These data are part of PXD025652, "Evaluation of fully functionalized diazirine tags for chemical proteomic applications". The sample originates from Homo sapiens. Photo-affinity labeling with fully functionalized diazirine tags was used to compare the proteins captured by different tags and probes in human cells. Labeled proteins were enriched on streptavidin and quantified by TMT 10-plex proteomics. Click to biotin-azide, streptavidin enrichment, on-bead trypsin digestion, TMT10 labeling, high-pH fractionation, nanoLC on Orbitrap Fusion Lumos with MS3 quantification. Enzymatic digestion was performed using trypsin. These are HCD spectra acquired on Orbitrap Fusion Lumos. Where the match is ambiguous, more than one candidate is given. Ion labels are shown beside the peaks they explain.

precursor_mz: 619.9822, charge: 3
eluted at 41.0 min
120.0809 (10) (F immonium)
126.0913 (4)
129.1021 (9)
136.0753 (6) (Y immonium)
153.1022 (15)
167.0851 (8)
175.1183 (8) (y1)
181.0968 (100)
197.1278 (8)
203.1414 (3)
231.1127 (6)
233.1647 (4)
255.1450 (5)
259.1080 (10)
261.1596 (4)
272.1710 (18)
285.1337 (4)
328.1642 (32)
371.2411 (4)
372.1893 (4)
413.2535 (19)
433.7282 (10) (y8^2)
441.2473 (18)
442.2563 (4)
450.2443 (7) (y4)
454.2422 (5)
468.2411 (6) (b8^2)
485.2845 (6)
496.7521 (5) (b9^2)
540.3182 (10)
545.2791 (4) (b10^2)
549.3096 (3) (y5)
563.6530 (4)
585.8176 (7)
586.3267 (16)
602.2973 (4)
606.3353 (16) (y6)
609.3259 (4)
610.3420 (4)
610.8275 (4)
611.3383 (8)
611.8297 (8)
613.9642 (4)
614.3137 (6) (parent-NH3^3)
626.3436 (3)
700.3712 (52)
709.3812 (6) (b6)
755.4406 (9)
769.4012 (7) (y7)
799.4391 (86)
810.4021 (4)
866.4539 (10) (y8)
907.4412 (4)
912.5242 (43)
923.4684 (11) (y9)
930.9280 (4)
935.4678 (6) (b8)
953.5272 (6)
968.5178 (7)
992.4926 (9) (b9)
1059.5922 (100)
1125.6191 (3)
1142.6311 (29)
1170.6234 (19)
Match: GRKFYGPEGPYGVFAGR
Confidence: 0.99
Modifications: none | Molecular formula: C87H124N24O22 | Matched intensity: 15% | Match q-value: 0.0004 | From protein: Membrane-associated progesterone receptor component 1 (PGRMC1, O00264) | Protein positions: 103-119 | Organism: Homo sapiens | Precursor neutral mass: 1856.925 Da